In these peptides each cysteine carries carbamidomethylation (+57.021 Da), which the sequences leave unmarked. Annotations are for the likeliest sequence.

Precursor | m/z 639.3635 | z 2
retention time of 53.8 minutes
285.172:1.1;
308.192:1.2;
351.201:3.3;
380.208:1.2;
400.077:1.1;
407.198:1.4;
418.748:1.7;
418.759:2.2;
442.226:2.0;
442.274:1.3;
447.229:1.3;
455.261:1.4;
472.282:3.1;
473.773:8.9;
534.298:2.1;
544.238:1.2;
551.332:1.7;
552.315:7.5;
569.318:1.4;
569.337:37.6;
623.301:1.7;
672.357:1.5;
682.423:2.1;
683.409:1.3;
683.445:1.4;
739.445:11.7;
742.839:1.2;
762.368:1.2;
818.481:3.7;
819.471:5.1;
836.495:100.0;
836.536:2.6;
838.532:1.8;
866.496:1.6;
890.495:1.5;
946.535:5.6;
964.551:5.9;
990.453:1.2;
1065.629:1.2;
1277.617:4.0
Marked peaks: 472.282: y4, 569.337: y5, 682.423: y6, 739.445: y7, 836.495: y8, 418.748: y8^2, 964.551: y9, 442.226: b4, 455.261: y4-NH3, 551.332: y5-H2O, 552.315: y5-NH3, 818.481: y8-H2O, 819.471: y8-NH3, 946.535: y9-H2O, 473.773: y9-H2O^2, 308.192: int. LPP
Top hit: VDVQPGLPPISR, confident, 99%
Modified residues: none; Molecular formula: C57H96N16O17; Monoisotopic mass: 1276.7139 Da; Precursor error: -1.2 ppm; Intensity explained: 83%; Backbone bonds with an ion: 6 of 11; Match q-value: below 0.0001

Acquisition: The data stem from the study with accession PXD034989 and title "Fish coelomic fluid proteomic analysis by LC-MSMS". Enzyme used for proteolysis: trypsin. Spectra were acquired on timsTOF Pro.